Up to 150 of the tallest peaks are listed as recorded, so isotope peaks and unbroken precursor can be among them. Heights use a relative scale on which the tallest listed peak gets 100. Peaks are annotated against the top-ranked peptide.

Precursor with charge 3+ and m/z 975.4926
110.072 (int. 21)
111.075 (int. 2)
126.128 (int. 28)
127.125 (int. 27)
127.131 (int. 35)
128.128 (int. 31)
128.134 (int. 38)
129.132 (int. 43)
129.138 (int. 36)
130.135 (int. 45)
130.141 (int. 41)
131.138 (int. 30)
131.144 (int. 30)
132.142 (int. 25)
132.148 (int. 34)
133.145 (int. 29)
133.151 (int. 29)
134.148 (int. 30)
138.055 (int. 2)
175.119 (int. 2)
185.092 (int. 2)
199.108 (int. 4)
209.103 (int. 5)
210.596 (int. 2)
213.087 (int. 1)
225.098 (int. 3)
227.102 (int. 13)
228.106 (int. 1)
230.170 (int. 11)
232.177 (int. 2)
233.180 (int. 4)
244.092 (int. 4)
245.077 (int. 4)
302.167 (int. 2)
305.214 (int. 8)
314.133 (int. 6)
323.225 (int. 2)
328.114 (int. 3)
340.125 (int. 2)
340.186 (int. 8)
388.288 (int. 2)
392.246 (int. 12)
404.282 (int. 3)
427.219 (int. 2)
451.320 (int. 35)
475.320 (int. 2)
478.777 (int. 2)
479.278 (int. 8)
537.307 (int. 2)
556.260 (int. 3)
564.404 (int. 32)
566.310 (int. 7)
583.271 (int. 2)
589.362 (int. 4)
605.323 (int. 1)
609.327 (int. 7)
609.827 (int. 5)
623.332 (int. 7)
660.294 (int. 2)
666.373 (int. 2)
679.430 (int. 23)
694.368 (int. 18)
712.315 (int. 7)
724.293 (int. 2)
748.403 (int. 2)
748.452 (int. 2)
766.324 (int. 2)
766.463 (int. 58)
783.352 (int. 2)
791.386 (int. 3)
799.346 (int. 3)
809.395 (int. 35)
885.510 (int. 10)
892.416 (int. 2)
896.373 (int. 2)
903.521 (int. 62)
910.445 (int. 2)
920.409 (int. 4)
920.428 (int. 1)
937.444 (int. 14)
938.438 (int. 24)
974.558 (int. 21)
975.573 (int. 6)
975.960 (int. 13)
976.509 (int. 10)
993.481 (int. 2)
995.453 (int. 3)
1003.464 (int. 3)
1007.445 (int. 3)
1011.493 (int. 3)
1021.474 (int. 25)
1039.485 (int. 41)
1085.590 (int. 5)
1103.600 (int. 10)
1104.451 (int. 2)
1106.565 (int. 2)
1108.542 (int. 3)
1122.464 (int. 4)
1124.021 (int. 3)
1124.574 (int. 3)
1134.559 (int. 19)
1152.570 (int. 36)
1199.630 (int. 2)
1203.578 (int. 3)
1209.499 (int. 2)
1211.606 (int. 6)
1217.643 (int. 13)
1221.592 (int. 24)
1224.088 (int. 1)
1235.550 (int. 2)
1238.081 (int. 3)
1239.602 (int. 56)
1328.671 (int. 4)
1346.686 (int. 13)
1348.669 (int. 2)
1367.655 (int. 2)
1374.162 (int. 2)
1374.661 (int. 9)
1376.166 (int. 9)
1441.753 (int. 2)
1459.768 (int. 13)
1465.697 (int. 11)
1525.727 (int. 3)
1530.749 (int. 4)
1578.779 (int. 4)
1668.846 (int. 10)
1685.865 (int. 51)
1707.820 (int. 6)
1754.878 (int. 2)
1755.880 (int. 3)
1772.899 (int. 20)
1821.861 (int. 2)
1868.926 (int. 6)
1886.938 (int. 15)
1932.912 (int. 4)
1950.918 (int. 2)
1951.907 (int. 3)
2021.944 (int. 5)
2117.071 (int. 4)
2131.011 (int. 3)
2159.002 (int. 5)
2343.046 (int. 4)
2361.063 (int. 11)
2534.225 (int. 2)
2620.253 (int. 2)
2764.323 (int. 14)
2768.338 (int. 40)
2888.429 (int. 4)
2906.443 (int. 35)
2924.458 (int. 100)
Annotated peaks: {"110.072": "imm H", "111.075": "imm H M+1", "126.128": "reporter", "127.125": "reporter", "127.131": "reporter", "128.128": "reporter", "128.134": "reporter", "129.132": "reporter", "129.138": "reporter", "130.135": "reporter", "130.141": "reporter", "131.138": "reporter", "131.144": "reporter", "132.142": "reporter", "132.148": "reporter", "133.145": "reporter", "133.151": "reporter", "134.148": "reporter", "185.092": "int SP", "199.108": "int PE-CO", "209.103": "int AH", "225.098": "int HS", "227.102": "int PE", "228.106": "int PE M+1", "244.092": "int EN", "245.077": "int N[+0.9840]E", "302.167": "int TLS", "305.214": "intact tag", "314.133": "int SPE", "340.125": "int HSD", "340.186": "int PEL", "392.246": "b1", "427.219": "int LSPE", "451.320": "y1", "478.777": "y6-H2O²⁺", "479.278": "b2", "564.404": "y2", "566.310": "b3", "583.271": "int PELEN", "605.323": "b4-H2O", "609.327": "y8²⁺", "609.827": "y8²⁺ M+1", "623.332": "b4", "666.373": "a5", "679.430": "y3", "694.368": "b5", "712.315": "int PELENE", "748.452": "y4-H2O", "766.463": "y4", "791.386": "b6-H2O", "809.395": "b6", "885.510": "y5-H2O", "903.521": "y5", "910.445": "a7", "920.428": "b7-H2O", "938.438": "b7", "1011.493": "a8", "1021.474": "b8-H2O", "1039.485": "b8", "1085.590": "y7-H2O", "1103.600": "y7", "1124.574": "a9", "1134.559": "b9-H2O", "1152.570": "b9", "1199.630": "y8-H2O", "1211.606": "a10", "1217.643": "y8", "1221.592": "b10-H2O", "1239.602": "b10", "1328.671": "y9-H2O", "1346.686": "y9", "1441.753": "y10-H2O", "1459.768": "y10", "1465.697": "b12", "1578.779": "b13", "1668.846": "y12-NH3", "1685.865": "y12", "1707.820": "b14", "1754.878": "y13-H2O", "1755.880": "y13-NH3", "1772.899": "y13", "1821.861": "b15", "1932.912": "b16-H2O", "1950.918": "b16", "1951.907": "b16 M+1", "2021.944": "b17", "2131.011": "a18", "2159.002": "b18", "2343.046": "b20-H2O", "2361.063": "b20", "2924.458": "parent"}
Best match: [+304.2071]-SSSGAN[+0.9840]ETLSPELENEAHSDIK[+304.2071]
Assignment confidence: near certain, 99%
Formula: C110[13C]14H200N28[15N]4O48 | Calculated monoisotopic mass: 2923.4544 Da | Precursor mass error: +0.5 ppm | Explained intensity: 82% | Backbone bonds with an ion: 20 of 21 | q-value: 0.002 | Species: Python bivittatus | Order not fixed by the main ion series: P11-E12

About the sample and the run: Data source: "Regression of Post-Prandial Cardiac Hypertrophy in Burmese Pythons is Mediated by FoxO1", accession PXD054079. The sample is from Python bivittatus. The sample: material: heart ventricle tissue; mixed: pooled feeding timepoints (TMT multiplex). Cleaved with trypsin. The instrument used was Q Exactive HF-X. Fragment peaks have been charge-reduced to 1+ wherever their charge could be determined.